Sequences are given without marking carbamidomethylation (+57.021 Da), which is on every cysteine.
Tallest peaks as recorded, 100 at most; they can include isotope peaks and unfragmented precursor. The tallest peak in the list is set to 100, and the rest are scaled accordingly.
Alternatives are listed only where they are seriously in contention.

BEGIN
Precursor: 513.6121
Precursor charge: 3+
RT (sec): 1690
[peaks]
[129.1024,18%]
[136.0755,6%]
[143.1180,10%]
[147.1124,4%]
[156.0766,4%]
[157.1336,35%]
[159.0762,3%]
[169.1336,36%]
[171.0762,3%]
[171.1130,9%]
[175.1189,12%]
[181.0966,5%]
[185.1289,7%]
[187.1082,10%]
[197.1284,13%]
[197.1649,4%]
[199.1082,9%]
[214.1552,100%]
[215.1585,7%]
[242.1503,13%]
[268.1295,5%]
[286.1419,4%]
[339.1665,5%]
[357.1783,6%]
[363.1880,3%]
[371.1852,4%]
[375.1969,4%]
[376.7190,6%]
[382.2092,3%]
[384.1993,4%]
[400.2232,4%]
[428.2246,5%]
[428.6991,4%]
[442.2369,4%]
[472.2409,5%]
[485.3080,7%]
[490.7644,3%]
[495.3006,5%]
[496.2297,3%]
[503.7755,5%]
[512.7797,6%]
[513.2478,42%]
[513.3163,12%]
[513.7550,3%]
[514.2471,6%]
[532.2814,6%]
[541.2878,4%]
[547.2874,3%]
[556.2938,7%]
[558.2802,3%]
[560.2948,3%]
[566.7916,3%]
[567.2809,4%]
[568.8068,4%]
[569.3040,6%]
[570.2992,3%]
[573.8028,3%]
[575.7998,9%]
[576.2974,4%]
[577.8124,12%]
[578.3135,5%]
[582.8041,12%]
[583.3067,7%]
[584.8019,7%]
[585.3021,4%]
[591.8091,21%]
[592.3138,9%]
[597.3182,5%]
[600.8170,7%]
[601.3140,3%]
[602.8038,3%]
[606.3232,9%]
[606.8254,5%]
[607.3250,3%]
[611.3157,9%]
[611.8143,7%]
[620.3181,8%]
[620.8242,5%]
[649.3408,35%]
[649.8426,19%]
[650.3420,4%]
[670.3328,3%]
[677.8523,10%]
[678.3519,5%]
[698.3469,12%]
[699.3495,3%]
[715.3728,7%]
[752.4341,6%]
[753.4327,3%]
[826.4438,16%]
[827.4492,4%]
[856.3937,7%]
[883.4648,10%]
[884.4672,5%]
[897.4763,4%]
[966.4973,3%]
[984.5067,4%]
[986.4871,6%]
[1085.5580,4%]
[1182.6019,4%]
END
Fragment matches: no ion series assigned
Best match: unidentified

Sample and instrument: The specimen is from Homo sapiens. The sample: material: lens fiber cells; extract: urea-insoluble fraction; lens region: inner nucleus. The protein sample was treated with trypsin for digestion. Spectra were recorded on Q Exactive using HCD fragmentation.